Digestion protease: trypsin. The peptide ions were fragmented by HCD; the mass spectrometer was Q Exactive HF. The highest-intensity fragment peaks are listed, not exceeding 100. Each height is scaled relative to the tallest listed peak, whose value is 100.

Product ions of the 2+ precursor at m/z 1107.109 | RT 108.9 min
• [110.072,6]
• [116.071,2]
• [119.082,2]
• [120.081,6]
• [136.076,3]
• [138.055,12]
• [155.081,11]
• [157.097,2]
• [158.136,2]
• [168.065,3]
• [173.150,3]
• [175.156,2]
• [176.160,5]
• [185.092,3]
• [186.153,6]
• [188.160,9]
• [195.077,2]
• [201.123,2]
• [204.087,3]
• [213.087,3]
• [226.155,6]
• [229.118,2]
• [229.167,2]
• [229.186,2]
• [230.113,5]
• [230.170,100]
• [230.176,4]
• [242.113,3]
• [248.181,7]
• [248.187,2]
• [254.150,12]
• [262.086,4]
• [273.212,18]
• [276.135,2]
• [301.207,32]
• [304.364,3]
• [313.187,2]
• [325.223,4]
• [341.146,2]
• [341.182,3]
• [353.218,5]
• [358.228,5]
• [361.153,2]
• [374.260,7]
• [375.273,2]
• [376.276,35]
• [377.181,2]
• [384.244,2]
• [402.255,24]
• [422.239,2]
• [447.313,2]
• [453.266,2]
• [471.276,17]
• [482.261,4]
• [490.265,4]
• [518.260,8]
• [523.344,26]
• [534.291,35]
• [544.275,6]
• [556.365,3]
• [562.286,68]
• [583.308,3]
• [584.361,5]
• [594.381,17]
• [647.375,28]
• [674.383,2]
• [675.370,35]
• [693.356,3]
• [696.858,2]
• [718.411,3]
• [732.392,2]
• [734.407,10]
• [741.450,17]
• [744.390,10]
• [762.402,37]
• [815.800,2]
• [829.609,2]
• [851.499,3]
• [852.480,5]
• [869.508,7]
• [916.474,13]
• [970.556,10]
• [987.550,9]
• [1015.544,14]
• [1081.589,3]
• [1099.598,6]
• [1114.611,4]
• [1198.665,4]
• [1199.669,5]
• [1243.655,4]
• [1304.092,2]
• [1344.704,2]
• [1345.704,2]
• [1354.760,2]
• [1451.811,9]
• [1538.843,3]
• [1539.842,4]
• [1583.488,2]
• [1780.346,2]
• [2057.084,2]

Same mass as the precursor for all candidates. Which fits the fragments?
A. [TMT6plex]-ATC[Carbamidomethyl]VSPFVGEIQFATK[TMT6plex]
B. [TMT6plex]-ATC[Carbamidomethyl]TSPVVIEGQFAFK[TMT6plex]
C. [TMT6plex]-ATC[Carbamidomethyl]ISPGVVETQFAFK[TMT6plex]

Choice C, [TMT6plex]-ATC[Carbamidomethyl]ISPGVVETQFAFK[TMT6plex]. Count of matched b and y ions: 4 for A, 9 for B and 21 for C.

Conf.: 0.99
Annotated peaks: tag ion at 230.170, b3 at 562.286, b5 at 762.402, y1 at 376.276, a3 at 534.291, b4 at 675.370, b1 at 301.207, a4 at 647.375, y2 at 523.344, b2 at 402.255, a1 at 273.212, y3 at 594.381, y4 at 741.450, b8 at 1015.544, b7 at 916.474, int(PGV) at 254.150, int(PG) at 155.081, b5-H2O at 744.390, a5 at 734.407, y6 at 970.556, y11 at 1451.811, a8 at 987.550, y5 at 869.508, a2 at 374.260, immonium F at 120.081, y7 at 1099.598, b3-H2O at 544.275, y8 isotope at 1199.669, int(PGVV) at 353.218, y5-NH3 at 852.480, int(TQ) at 230.113, y8 at 1198.665, b9 at 1114.611, int(TC[Carbamidomethyl]) at 262.086, b10 at 1243.655, y12 isotope at 1539.842, int(PGVVE) at 482.261, int(SPG) at 242.113, int(SP) at 185.092, int(PGVVET) at 583.308, y12 at 1538.843, y7-H2O at 1081.589, int(SPGV) at 341.182, int(GV) at 157.097, b2-H2O at 384.244, y10 at 1354.760, int(IS) at 201.123, int(TQF) at 377.181, int(VE) at 229.118, b11 isotope at 1345.704, b11 at 1344.704, int(C[Carbamidomethyl]IS) at 361.153, int(QF) at 276.135